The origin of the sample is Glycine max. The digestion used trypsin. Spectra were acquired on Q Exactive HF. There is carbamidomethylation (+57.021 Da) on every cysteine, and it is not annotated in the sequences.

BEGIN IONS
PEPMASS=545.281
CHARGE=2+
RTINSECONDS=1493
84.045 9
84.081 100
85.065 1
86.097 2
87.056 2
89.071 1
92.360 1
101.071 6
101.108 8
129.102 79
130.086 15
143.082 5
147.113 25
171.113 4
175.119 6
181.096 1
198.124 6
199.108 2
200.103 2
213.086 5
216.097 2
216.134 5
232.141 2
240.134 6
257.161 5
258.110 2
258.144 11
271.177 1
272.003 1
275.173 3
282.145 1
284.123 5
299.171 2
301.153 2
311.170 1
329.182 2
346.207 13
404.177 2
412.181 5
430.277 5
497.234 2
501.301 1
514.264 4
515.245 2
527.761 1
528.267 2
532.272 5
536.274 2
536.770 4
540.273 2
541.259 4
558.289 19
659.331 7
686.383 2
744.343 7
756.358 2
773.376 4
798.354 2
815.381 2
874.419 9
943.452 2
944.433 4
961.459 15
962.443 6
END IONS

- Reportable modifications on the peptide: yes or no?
  Modifications to report: none.

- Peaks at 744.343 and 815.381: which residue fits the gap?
  The spacing comes out at 71.038. That corresponds to alanine (A), residue mass 71.037.

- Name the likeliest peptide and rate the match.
  KSTNTPDAQK
Confidence in the match: 99%

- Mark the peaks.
  imm. Q-NH3 (84.045), imm. K-NH3 (84.081), imm. N (87.056), imm. Q (101.071), a1+ (101.108), y1-H2O+ (129.102), y1-NH3+ (130.086), y1+ (147.113), b2-H2O+ (198.124), b2-NH3+ (199.108), b2+ (216.134), y2-H2O+ (257.161), y2-NH3+ (258.144), y2+ (275.173), PDA internal (284.123), b3-H2O+ (299.171), y3-NH3+ (329.182), y3+ (346.207), STNT internal (404.177), PDAQ internal (412.181), b5-H2O+ (514.264), b5-NH3+ (515.245), b5+ (532.272), precursor-H2O++ (536.274), precursor-NH3++ (536.770), y5-H2O+ (540.273), y5-NH3+ (541.259), y5+ (558.289), y6+ (659.331), b7+ (744.343), y7-NH3+ (756.358), y7+ (773.376), b8-NH3+ (798.354), b8+ (815.381), y8+ (874.419), b9+ (943.452), y9-NH3+ (944.433), y9+ (961.459)